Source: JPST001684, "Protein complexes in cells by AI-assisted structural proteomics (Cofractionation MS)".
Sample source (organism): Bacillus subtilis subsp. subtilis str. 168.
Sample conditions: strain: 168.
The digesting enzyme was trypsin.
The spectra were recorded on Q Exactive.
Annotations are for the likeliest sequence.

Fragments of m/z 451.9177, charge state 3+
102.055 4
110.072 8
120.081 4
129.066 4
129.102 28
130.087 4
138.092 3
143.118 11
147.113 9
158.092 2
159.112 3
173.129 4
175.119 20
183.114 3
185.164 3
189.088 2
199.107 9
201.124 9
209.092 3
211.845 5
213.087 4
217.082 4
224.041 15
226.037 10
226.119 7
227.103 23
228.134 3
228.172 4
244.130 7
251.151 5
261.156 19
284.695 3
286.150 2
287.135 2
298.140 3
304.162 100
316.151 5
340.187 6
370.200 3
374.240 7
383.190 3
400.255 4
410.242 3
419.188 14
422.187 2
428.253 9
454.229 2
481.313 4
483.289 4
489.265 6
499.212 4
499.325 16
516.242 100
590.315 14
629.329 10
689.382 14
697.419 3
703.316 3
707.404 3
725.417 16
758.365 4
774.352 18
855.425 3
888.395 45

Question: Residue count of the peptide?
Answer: It has 12 residues.

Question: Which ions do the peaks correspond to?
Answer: imm(E) (102.055), y1-NH3+ (158.092), internal-SI-CO (173.129), y1+ (175.119), internal-SI-H2O (183.114), internal-PE-CO (199.107), internal-SI (201.124), internal-PE-H2O (209.092), internal-PD (213.087), internal-PE (227.103), b2+ (228.172), y2-H2O+ (286.150), y2-NH3+ (287.135), y2+ (304.162), internal-IPE (340.187), internal-KASI (400.255), y3+ (419.188), b5-H2O+ (481.313), y4-NH3+ (499.212), b5+ (499.325), y4+ (516.242), b11++ (590.315), y5+ (629.329), b7-H2O+ (707.404), b7+ (725.417), y6+ (758.365), y7+ (855.425)

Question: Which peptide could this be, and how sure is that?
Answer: VKASIPELPDER
Confidence: almost certain
Alternative assignments: none

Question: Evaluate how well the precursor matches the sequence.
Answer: From the calculated m/z, 451.9173, an error of +1.0 ppm follows.

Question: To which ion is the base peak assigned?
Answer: m/z 304.162 = y2+; the last 2 residues (ER), charge 1+.

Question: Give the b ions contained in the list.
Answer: b2, b5, b7 and b11.

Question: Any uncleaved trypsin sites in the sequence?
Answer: Missed sites: 1, after K2.